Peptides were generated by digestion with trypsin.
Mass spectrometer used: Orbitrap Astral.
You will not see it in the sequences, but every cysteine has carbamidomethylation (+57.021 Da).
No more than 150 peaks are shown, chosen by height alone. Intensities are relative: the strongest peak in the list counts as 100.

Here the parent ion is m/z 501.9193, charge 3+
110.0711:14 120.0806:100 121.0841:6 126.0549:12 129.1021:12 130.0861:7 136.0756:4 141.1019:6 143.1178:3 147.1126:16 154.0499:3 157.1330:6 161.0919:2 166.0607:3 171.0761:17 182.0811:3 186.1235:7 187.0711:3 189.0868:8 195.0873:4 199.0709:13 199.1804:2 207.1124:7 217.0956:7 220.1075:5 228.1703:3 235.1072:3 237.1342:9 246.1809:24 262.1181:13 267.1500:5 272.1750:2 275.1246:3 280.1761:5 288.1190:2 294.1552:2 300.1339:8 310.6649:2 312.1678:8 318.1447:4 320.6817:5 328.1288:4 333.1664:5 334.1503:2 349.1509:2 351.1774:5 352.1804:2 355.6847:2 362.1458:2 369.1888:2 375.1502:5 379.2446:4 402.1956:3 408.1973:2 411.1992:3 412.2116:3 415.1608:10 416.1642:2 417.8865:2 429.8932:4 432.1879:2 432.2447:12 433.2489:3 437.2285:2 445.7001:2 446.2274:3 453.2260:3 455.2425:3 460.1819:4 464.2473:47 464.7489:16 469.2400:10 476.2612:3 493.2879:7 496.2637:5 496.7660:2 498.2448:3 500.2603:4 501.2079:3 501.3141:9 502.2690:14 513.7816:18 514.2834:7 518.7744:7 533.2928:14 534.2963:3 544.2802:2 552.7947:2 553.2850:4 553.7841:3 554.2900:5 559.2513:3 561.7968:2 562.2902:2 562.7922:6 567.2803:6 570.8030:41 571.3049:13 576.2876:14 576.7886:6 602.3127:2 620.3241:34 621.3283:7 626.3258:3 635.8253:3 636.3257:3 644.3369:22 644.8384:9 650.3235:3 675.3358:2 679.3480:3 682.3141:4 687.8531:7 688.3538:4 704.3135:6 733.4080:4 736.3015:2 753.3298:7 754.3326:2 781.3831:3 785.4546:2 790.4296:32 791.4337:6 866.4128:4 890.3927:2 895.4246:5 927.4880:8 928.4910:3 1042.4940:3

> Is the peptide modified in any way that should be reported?
Negative.

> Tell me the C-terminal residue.
K, lysine.

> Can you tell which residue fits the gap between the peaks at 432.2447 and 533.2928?
Peak-to-peak difference 101.0481; matches threonine (T), residue mass 101.0477.

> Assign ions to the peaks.
110.0711 is imm(H); 120.0806 is imm(F); 121.0841 is imm(F) M+1; 129.1021 is y(1)-H2O; 130.0861 is y(1)-NH3; 147.1126 is y(1); 187.0711 is GE internal; 189.0868 is a(2); 195.0873 is HG internal; 199.0709 is b(2)-H2O; 207.1124 is SF-CO internal; 217.0956 is SF-H2O internal; 228.1703 is y(2)-H2O; 235.1072 is SF internal; 237.1342 is VH internal; 246.1809 is y(2); 262.1181 is FN internal; 267.1500 is y(5)²⁺; 288.1190 is TGE internal; 294.1552 is VHG internal; 310.6649 is y(6)²⁺; 349.1509 is b(6)-NH3²⁺; 351.1774 is NVH internal; 352.1804 is NVH internal M+1; 375.1502 is STGE internal; 408.1973 is NVHG internal; 429.8932 is y(12)³⁺; 432.2447 is y(4); 433.2489 is y(4) M+1; 455.2425 is y(9)-H2O²⁺; 460.1819 is b(4)-H2O; 464.2473 is y(9)²⁺; 464.7489 is y(9)²⁺ M+1; 498.2448 is FNVH internal; 513.7816 is y(10)²⁺; 514.2834 is y(10)²⁺ M+1; 533.2928 is y(5); 534.2963 is y(5) M+1; 559.2513 is b(5)-H2O; 561.7968 is y(11)-H2O²⁺; 562.2902 is y(11)-NH3²⁺; 570.8030 is y(11)²⁺; 571.3049 is y(11)²⁺ M+1; 602.3127 is y(6)-H2O; 620.3241 is y(6); 621.3283 is y(6) M+1; 635.8253 is y(12)-NH3²⁺; 636.3257 is y(12)-NH3²⁺ M+1; 644.3369 is y(12)²⁺; 644.8384 is y(12)²⁺ M+1; 687.8531 is y(13)²⁺; 688.3538 is y(13)²⁺ M+1; 733.4080 is y(7); 753.3298 is b(7)-H2O; 754.3326 is b(7)-H2O M+1; 790.4296 is y(8); 791.4337 is y(8) M+1; 866.4128 is b(8)-H2O; 927.4880 is y(9); 928.4910 is y(9) M+1

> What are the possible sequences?
ESFNVHGISTGEVK
Confidence: almost certain, 99%